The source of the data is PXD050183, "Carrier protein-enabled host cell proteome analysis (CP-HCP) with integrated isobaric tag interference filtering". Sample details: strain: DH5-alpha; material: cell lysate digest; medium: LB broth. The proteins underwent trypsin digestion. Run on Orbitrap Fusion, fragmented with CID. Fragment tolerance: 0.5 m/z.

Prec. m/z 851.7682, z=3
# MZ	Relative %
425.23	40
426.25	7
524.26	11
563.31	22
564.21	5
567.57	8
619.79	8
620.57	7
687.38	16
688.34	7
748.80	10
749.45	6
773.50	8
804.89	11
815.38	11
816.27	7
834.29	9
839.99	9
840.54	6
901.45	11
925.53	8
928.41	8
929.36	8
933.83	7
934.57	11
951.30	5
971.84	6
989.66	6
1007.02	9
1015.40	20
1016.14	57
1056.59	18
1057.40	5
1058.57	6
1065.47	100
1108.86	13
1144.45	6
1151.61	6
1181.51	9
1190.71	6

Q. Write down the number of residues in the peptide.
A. Residues: 20.

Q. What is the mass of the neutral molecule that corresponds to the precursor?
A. 2552.283 Da, which is the difference m/z − 1.00728 multiplied by 3.

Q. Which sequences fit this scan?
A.
#1 [+229.1629]-SVFPIQSYSGNSELQYVSYR, 99%

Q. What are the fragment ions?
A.
425.23	y3
426.25	y3 M+1
524.26	y4
563.31	b3
564.21	b3 M+1
619.79	b9++
687.38	y5
688.34	y5 M+1
748.80	b12++
773.50	b5
804.89	b13-H2O++ or b13-NH3++
815.38	y6
816.27	y6 M+1
901.45	b6
928.41	y7
1015.40	b16++
1065.47	b17++
1108.86	b18++
1144.45	y9
1151.61	b8